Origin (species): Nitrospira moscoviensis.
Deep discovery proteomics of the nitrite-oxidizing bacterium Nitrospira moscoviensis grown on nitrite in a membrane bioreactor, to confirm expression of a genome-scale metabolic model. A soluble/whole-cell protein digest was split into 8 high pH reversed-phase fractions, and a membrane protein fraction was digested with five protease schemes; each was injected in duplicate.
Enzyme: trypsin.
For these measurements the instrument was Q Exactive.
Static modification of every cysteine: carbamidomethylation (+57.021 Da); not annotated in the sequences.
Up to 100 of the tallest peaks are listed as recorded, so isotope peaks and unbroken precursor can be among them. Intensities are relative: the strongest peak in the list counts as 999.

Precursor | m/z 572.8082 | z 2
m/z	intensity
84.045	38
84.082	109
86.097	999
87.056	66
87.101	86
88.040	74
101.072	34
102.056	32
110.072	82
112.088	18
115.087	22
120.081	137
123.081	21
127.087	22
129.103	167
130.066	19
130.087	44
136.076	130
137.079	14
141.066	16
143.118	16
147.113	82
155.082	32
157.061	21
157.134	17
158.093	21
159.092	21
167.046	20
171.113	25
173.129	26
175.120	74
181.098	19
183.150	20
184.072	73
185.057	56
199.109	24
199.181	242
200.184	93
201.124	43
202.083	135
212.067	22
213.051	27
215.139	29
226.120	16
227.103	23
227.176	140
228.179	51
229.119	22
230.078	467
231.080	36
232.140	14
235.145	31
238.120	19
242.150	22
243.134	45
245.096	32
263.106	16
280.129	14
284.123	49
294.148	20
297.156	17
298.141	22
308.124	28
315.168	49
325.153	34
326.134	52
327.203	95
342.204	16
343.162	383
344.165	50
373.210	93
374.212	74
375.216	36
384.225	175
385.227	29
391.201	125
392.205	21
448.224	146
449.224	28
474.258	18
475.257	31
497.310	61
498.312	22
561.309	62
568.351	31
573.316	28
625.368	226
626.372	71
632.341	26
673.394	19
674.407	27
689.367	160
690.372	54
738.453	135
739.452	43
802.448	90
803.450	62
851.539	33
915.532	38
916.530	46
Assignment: NDLLGALGPM[Oxidation]K - 0.99
Modified residues: oxidation on M10
Calculated monoisotopic mass: 1143.5958 Da
Precursor mass error: +5.3 ppm
Matched intensity: 75%
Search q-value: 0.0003
Source protein: Hemoglobin-like protein HbN (Modular protein) (Modular protein) (NITMOv2_4131, A0A0K2GHS1)
Location: 135-145
Measured neutral mass: 1143.602 Da
Stretches of unproven order: N1-D2
Ion assignments: [(84.082, "K-NH3 immonium"), (86.097, "L/I immonium"), (87.056, "a1+"), (87.101, "L/I immonium M+1"), (88.040, "D immonium"), (127.087, "int(GP-CO)"), (129.103, "y1-H2O+"), (130.087, "y1-NH3+"), (143.118, "int(LG-CO)"), (147.113, "y1+"), (155.082, "int(GP)"), (171.113, "int(LG)"), (199.181, "int(LL-CO)"), (201.124, "int(DL-CO)"), (202.083, "a2+"), (212.067, "b2-H2O+"), (213.051, "b2-NH3+"), (227.176, "int(LL)"), (228.179, "int(LL) M+1"), (229.119, "int(DL)"), (230.078, "b2+"), (231.080, "b2+ M+1"), (242.150, "int(LGA)"), (245.096, "int(PM[Oxidation])"), (294.148, "y2+"), (315.168, "a3+"), (325.153, "b3-H2O+"), (326.134, "b3-NH3+"), (327.203, "y3-CH4SO+"), (342.204, "int(DLL)"), (343.162, "b3+"), (344.165, "b3+ M+1"), (384.225, "y4-CH4SO+"), (385.227, "y4-CH4SO+ M+1"), (391.201, "y3+"), (392.205, "y3+ M+1"), (448.224, "y4+"), (449.224, "y4+ M+1"), (497.310, "y5-CH4SO+"), (498.312, "y5-CH4SO+ M+1"), (561.309, "y5+"), (625.368, "y7-CH4SO+"), (626.372, "y7-CH4SO+ M+1"), (632.341, "y6+"), (689.367, "y7+"), (690.372, "y7+ M+1"), (738.453, "y8-CH4SO+"), (739.452, "y8-CH4SO+ M+1"), (802.448, "y8+"), (803.450, "y8+ M+1"), (851.539, "y9-CH4SO+"), (915.532, "y9+")]